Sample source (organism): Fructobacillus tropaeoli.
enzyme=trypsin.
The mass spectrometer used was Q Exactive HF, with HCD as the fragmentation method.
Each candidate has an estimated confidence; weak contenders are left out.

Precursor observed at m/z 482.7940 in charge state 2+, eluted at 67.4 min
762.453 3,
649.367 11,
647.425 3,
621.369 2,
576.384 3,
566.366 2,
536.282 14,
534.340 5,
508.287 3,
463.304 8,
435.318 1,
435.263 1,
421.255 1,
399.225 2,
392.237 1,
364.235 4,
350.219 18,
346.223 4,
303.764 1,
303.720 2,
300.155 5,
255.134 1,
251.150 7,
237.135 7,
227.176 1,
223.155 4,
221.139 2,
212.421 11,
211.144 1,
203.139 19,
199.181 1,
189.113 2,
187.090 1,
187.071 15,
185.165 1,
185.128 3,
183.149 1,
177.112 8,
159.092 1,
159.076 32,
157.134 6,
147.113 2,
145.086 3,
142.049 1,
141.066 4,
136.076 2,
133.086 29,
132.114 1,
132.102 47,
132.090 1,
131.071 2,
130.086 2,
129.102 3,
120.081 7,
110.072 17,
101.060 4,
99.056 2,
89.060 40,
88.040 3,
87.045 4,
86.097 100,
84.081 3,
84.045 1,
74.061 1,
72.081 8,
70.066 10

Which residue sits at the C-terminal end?
L/I = leucine or isoleucine.

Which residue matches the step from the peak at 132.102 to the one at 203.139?
It works out to 71.037, which fits alanine (A) (residue mass 71.037).

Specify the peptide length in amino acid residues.
9 residues.

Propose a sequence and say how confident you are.
DALVHILAL
Conf.: high

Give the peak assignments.
immonium V	72.081
immonium L/I	86.097
a1	88.040
immonium H	110.072
y1	132.102
a2	159.076
y2-H2O	185.128
b2	187.071
IL-CO internal	199.181
y2	203.139
HI-CO internal	223.155
IL internal	227.176
VH internal	237.135
HI internal	251.150
b3	300.155
LVH internal	350.219
HIL internal	364.235
b4	399.225
ALVH internal	421.255
LVHI internal	463.304
a5	508.287
b5	536.282
y5	566.366
a6	621.369
b6	649.367
b7	762.453

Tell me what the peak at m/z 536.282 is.
m/z 536.282 is labelled b5, which refers to the first 5 residues (DALVH), charge 1+.